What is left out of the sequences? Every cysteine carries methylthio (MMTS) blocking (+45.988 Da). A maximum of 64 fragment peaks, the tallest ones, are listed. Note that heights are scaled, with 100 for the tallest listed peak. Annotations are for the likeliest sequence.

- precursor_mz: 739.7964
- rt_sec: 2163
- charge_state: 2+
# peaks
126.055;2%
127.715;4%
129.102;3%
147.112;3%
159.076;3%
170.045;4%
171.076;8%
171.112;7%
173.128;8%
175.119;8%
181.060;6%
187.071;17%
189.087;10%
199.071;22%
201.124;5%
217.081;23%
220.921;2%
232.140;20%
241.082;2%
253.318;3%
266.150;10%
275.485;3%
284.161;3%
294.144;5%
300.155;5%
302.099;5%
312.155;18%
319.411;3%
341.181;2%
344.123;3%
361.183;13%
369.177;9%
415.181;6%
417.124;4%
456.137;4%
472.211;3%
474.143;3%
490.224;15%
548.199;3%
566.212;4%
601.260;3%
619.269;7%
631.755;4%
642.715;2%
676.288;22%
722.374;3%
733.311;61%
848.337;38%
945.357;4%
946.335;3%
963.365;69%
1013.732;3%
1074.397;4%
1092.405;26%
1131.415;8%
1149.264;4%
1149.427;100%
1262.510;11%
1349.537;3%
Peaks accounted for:
175.12: y(1) +R
232.14: y(2) +G
361.18: y(3) +E
490.22: y(4) +E
619.27: y(5) +E
676.29: y(6) +G
733.31: y(7) +G
848.34: y(8) +D
963.37: y(9) +D
1092.41: y(10) +E
1149.43: y(11) +G
1262.51: y(12) +L
631.76: y(12)(2+)
1349.54: y(13) +S
217.08: b(2) +ES
472.21: y(4)-H2O
601.26: y(5)-H2O
945.36: y(9)-H2O
946.34: y(9)-NH3
1074.40: y(10)-H2O
1131.42: y(11)-H2O
566.21: y(11)-H2O(2+)
199.07: b(2)-H2O
312.16: b(3)-H2O
369.18: b(4)-H2O
189.09: a(2)
159.08: int(GE-CO)
171.11: int(LG)
173.13: int(SL-CO)
187.07: int(GE)
201.12: int(SL)
300.16: int(LGE)
302.10: int(GED)
415.18: int(LGED)
417.12: int(GEDD)
Interpretation: ESLGEDDGGEEEGR (confident)
Mods: none
Share of listed intensity explained: 87%
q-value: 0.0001
Source protein: Myb-like domain-containing protein (AXG93_1163s1120, A0A176VWE5)

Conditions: The origin of the sample is Marchantia polymorpha. Proteins were subjected to digestion with trypsin. Acquired on Orbitrap Exploris 480 with HCD.